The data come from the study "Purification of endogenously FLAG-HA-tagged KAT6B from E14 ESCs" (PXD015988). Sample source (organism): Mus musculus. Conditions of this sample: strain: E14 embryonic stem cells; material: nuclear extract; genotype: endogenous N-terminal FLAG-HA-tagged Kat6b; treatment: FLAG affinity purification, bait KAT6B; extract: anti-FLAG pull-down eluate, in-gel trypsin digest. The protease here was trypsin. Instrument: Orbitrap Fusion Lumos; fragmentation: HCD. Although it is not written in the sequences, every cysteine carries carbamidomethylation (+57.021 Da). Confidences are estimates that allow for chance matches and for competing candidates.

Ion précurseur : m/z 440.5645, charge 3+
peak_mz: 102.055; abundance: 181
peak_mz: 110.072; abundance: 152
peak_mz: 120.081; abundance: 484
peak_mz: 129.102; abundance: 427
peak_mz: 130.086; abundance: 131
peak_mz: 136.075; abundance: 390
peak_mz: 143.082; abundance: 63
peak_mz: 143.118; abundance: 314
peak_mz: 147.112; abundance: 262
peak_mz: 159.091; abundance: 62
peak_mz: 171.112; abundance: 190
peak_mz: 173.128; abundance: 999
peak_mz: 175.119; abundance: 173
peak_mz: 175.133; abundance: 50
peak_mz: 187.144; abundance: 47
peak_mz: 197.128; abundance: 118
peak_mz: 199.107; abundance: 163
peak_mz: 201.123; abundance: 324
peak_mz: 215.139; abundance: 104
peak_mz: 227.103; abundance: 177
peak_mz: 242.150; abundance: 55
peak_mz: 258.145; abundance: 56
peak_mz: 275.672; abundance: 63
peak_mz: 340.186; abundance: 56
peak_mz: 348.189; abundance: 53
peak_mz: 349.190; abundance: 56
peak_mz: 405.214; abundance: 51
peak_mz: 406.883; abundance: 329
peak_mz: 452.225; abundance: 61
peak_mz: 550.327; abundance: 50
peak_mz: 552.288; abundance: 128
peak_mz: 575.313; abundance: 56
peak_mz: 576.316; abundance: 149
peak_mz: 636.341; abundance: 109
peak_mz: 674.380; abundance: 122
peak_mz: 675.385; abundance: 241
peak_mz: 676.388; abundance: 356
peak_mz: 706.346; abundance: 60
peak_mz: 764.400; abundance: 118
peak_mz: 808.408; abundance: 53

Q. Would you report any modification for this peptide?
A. Modifications to report: none.

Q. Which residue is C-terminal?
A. Lysine (K).

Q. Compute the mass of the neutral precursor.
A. 1318.672 Da, obtained as 3 × (m/z − 1.00728).

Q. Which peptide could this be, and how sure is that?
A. TPELAEEFKQK [99%]

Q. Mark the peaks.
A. 147.112 [y1], 550.327 [y4], 275.672 [y4(2+)], 340.186 [y5(2+)], 808.408 [y6], 406.883 [y10(3+)], 199.107 [b2], 129.102 [y1-H2O], 130.086 [y1-NH3], 258.145 [y2-NH3], 552.288 [y9-H2O(2+)], 171.112 [a2], 102.055 [imm(E)], 120.081 [imm(F)]